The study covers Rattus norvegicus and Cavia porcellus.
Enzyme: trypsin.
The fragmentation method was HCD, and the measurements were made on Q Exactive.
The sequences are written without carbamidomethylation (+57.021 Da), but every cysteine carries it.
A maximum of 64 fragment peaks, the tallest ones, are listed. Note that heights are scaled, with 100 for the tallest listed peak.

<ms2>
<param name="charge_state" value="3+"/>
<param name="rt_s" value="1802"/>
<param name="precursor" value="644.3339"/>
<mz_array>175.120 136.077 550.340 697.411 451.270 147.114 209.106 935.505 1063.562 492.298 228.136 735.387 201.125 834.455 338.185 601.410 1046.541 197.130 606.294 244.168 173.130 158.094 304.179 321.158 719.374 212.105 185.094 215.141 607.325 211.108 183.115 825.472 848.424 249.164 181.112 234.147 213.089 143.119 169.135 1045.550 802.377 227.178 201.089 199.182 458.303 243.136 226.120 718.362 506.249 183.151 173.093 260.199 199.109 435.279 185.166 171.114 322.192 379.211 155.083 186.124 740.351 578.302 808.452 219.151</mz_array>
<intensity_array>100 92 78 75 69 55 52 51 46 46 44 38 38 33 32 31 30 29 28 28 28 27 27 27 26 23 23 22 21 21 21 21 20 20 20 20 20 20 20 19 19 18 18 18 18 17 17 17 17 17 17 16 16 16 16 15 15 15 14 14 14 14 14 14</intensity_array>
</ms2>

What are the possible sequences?
1) KYNAELESGNQFVLYR (confidence 0.99)

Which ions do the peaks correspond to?
imm. Y at 136.077, y1-NH3 at 158.094, y1 at 175.120, y2-NH3 at 321.158, y2 at 338.185, y3 at 451.270, y4 at 550.340, a5 at 578.302, b5 at 606.294, y5 at 697.411, b6 at 719.374, y6 at 825.472, b7 at 848.424

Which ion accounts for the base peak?
m/z 175.120 is labelled y1, which refers to the last residue (R), charge 1+.